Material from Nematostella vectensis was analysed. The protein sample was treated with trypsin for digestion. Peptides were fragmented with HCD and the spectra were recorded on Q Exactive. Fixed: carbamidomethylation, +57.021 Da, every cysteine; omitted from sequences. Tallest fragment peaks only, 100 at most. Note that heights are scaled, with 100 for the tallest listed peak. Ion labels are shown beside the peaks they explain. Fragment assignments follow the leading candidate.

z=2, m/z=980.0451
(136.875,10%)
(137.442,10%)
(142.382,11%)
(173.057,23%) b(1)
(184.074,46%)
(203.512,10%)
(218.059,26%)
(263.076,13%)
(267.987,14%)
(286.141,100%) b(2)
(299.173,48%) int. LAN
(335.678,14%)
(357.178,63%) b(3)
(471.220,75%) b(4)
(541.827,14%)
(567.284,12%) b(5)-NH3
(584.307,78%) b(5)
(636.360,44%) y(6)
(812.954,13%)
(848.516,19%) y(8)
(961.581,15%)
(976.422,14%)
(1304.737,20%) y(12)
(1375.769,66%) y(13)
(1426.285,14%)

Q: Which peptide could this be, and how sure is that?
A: [Carbamyl]-ELANIAEDVIIVTSSLTK [90%]

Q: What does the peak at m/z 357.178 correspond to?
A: The annotation at m/z 357.178 is b(3), which stands for the first 3 residues (ELA), charge 1+.